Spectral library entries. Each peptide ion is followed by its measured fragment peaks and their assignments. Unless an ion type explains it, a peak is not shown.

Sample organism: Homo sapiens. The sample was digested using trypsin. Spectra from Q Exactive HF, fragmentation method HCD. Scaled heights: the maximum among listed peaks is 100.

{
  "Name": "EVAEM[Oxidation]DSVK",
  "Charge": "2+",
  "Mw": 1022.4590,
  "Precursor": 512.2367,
  "peakList": [[72.08,51,"immonium V"],[84.04,32,"immonium E-18"],[84.08,49,"immonium K-17"],[102.06,48,"a1"],[129.10,47,"y1-18"],[130.09,30,"y1-17"],[147.11,49,"y1"],[201.12,100,"a2"],[211.11,11,"b2-18"],[229.12,11,"b2"],[282.14,5,"b3-18"],[333.21,18,"y3"],[350.10,3,"internal-M[Oxidation]DS"],[448.24,17,"y4"],[531.28,16,"y5-64"],[595.28,24,"y5"],[660.32,12,"y6-64"],[706.30,4,"y6-18"],[724.32,16,"y6"],[731.36,31,"y7-64"],[795.35,27,"y7"]]
}
P(correct): 99%

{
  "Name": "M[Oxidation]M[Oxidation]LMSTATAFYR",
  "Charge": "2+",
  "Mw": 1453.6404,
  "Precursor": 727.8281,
  "peakList": [[120.08,35,"immonium F"],[136.08,95,"immonium Y"],[158.09,10,"y1-17"],[175.12,65,"y1"],[231.08,26,"b2-64"],[295.08,66,"b2"],[321.15,11,"y2-17"],[338.18,10,"y2"],[344.16,51,"b3-64"],[408.16,33,"b3"],[468.23,9,"y3-17"],[485.25,14,"y3"],[556.29,15,"y4"],[657.33,21,"y5"],[829.42,32,"y7"],[916.45,100,"y8"],[1029.49,9,"y9-18"],[1047.49,83,"y9"],[1160.58,70,"y10"]]
}
P(correct): 99%

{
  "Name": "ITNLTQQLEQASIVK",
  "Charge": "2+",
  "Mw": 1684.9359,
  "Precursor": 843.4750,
  "peakList": [[129.10,33,"y1-18"],[130.09,27,"y1-17"],[147.11,34,"y1"],[187.14,28,"a2"],[197.13,31,"b2-18"],[200.14,43,"internal-NL-28"],[201.12,16,"internal-SI"],[215.14,32,"b2"],[216.10,51,"internal-TN"],[228.14,22,"internal-NL"],[246.18,34,"y2"],[301.18,13,"a3"],[311.17,100,"b3-18"],[329.18,91,"b3"],[358.17,14,"internal-TQQ"],[359.26,15,"y3"],[414.27,25,"a4"],[442.27,20,"b4"],[446.30,43,"y4"],[517.33,37,"y5"],[774.44,50,"y7"],[887.52,58,"y8"],[998.55,22,"y9-17"],[1015.57,49,"y9"],[1126.61,35,"y10-17"],[1244.69,79,"y11"],[1357.77,21,"y12"],[1471.82,18,"y13"]]
}
P(correct): 99%